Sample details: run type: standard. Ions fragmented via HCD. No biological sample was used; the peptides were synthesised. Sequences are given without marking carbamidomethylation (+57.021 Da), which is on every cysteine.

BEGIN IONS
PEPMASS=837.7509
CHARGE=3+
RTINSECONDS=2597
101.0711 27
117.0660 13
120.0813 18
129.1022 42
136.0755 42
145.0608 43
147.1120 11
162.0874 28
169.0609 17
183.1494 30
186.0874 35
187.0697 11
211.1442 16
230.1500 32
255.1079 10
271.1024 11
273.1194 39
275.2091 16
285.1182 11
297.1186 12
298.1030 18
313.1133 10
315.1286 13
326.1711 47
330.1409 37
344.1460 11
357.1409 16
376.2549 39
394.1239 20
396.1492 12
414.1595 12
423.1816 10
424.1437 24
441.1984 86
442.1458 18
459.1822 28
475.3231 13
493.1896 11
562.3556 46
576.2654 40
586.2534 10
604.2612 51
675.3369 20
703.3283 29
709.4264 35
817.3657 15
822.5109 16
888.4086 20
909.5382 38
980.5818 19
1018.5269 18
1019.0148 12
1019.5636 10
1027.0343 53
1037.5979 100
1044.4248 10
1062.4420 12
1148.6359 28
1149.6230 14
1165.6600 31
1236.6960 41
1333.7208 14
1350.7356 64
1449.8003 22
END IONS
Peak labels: 147.1120 -> y1 +K | 275.2091 -> y2 +K | 376.2549 -> y3 +T | 475.3231 -> y4 +V | 562.3556 -> y5 +S | 709.4264 -> y6 +F | 822.5109 -> y7 +L | 909.5382 -> y8 +S | 980.5818 -> y9 +A | 1037.5979 -> y10 +G | 1165.6600 -> y11 +Q | 1236.6960 -> y12 +A | 1350.7356 -> y13 +N | 1449.8003 -> y14 +V | 1027.0343 -> y19^2 | 145.0608 -> b2 +SG | 273.1194 -> b3 +Q | 330.1409 -> b4 +G | 459.1822 -> b5 +E | 1062.4420 -> b10 | 129.1022 -> y1-18 | 1148.6359 -> y11-17 | 1333.7208 -> y13-17 | 1018.5269 -> y19-17^2 | 255.1079 -> b3-18 | 313.1133 -> b4-17 | 1044.4248 -> b10-18 | 117.0660 -> a2 | 169.0609 -> GE-18 internal | 183.1494 -> PL-28 internal | 186.0874 -> GQ internal | 187.0697 -> GE internal | 211.1442 -> PL internal | 230.1500 -> TK internal | 297.1186 -> QGE-18 internal | 315.1286 -> QGE internal | 326.1711 -> PLD internal | 344.1460 -> LDD internal | 394.1239 -> DDY internal | 441.1984 -> PLDD internal | 493.1896 -> DDYV internal | 604.2612 -> PLDDY internal | 703.3283 -> PLDDYV internal | 101.0711 -> Imm-Q | 120.0813 -> Imm-F | 136.0755 -> Imm-Y
Proposed peptide: SGQGEPLDDYVNAQGASLFSVTKK 99%
Molecular formula: C109H171N29O39
Calculated mass: 2510.2289 Da
Matched intensity: 82%